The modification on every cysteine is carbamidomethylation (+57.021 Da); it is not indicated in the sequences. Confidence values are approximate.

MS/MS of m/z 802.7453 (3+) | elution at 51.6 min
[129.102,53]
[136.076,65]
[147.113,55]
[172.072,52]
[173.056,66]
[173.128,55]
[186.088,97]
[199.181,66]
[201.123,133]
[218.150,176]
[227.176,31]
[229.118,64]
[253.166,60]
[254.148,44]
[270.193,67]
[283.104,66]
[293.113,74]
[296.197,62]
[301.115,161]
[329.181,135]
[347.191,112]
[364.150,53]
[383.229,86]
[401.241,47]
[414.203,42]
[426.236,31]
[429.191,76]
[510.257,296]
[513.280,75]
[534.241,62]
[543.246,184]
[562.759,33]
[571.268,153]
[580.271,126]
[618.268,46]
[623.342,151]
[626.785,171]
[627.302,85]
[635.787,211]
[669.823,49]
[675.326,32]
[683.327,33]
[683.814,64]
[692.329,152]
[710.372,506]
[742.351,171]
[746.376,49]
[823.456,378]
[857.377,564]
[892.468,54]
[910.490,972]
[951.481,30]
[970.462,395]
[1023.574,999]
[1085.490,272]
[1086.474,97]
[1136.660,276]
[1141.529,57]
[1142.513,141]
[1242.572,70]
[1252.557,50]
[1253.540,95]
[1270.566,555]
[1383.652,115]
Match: LRDQNDDLN[Deamidated]GQILSLSLYEAK
Reliability: 99%
Other possibilities: none
Share of listed intensity explained: 88%
Bond coverage: 17 of 20
Protein match: Rab11 family-interacting protein 4 (RAB11FIP4, Q86YS3)
Organism: Homo sapiens
Neutral mass: 2405.214 Da
Order taken from the database: L1-R2, D3-Q4, N5-D6
Fragment annotation:
[129.102,53] <y1-H2O>
[136.076,65] <immonium Y>
[147.113,55] <y1>
[172.072,52] <?>
[173.056,66] <int N[Deamidated]G>
[173.128,55] <?>
[186.088,97] <int GQ>
[199.181,66] <int IL-CO>
[201.123,133] <y2-NH3>
[218.150,176] <y2>
[227.176,31] <int IL>
[229.118,64] <int DL>
[253.166,60] <b2-NH3>
[254.148,44] <?>
[270.193,67] <b2>
[283.104,66] <?>
[293.113,74] <int YE>
[296.197,62] <?>
[301.115,161] <int N[Deamidated]GQ>
[329.181,135] <y3-H2O>
[347.191,112] <y3>
[364.150,53] <int YEA>
[383.229,86] <?>
[401.241,47] <int LSLS>
[414.203,42] <int LN[Deamidated]GQ>
[426.236,31] <?>
[429.191,76] <b7^2>
[510.257,296] <y4>
[513.280,75] <b4>
[534.241,62] <b9-H2O^2>
[543.246,184] <b9^2>
[562.759,33] <b10-H2O^2>
[571.268,153] <?>
[580.271,126] <?>
[618.268,46] <?>
[623.342,151] <y5>
[626.785,171] <b11-H2O^2>
[627.302,85] <?>
[635.787,211] <b11^2>
[669.823,49] <?>
[675.326,32] <?>
[683.327,33] <b12-H2O^2>
[683.814,64] <b12-NH3^2>
[692.329,152] <b12^2>
[710.372,506] <y6>
[742.351,171] <b6>
[746.376,49] <?>
[823.456,378] <y7>
[857.377,564] <b7>
[892.468,54] <?>
[910.490,972] <y8>
[951.481,30] <?>
[970.462,395] <b8>
[1023.574,999] <y9>
[1085.490,272] <b9>
[1086.474,97] <?>
[1136.660,276] <y10>
[1141.529,57] <?>
[1142.513,141] <b10>
[1242.572,70] <a11>
[1252.557,50] <b11-H2O>
[1253.540,95] <b11-NH3>
[1270.566,555] <b11>
[1383.652,115] <b12>

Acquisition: Sample organism: Homo sapiens. Peptides were generated by digestion with trypsin. Fragmentation | HCD.